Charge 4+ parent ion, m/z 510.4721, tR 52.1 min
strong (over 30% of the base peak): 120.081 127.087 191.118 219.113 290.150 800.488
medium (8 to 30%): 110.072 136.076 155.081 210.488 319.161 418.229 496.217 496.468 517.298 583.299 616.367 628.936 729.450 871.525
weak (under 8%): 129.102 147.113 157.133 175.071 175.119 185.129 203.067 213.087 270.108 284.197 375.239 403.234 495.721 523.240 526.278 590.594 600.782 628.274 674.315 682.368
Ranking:
1. GPDSDGYFHDEHVGFGFR (prob. 99%)
Mods: none; Chemical formula: C92H119N25O29; Theoretical neutral mass: 2037.8606 Da; Explained intensity: 49%; Bond coverage: 10 of 17; Organism: Bacillus subtilis; Order taken from the database: S4-D5, G6-Y7, H9-H12, F15-F17
Labelled peaks:
175.119: y1
526.278: y4
583.299: y5
682.368: y6
600.782: y10++
674.315: y11++
523.240: y13+++
590.594: y15+++
628.936: y16+++
496.217: y17++++
155.081: b2
270.108: b3
127.087: a2
175.071: DS-CO internal
203.067: DS internal
213.087: PD internal
110.072: imm H
120.081: imm F
136.076: imm Y
496.468: y17++++ iso1

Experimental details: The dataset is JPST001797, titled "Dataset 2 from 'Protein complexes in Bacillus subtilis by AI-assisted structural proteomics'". Source organism: Bacillus subtilis subsp. subtilis str. 168. Digestion enzyme: trypsin. For these measurements the instrument was Q Exactive HF.